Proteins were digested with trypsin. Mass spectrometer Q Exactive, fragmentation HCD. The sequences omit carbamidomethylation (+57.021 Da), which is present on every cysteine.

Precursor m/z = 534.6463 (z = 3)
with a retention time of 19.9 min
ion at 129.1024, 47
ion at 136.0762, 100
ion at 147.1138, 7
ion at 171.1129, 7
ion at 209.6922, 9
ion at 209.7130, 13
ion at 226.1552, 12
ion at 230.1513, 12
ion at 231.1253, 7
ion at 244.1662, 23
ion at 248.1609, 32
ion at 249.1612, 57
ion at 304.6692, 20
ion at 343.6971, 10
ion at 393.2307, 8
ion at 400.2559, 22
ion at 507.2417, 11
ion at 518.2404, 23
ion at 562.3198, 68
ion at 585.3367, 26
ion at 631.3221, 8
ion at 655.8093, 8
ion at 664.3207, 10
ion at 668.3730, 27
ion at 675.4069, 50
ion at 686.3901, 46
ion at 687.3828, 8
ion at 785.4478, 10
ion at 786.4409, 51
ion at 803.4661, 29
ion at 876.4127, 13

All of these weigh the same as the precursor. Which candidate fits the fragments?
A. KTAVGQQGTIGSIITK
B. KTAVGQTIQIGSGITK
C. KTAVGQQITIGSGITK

KTAVGQTIQIGSGITK (B). b and y ions that find a matching peak: 5 for A, 10 for B and 7 for C.

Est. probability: 0.99
Fragment annotation: [(147.11, "y1"), (248.16, "y2"), (562.32, "y6"), (675.41, "y7"), (803.47, "y8"), (230.15, "b2"), (400.26, "b4"), (585.34, "b6"), (686.39, "b7"), (343.70, "b7(2+)"), (129.10, "y1-H2O"), (785.45, "y8-H2O"), (786.44, "y8-NH3"), (393.23, "y8-H2O(2+)"), (668.37, "b7-H2O"), (171.11, "internal AV")]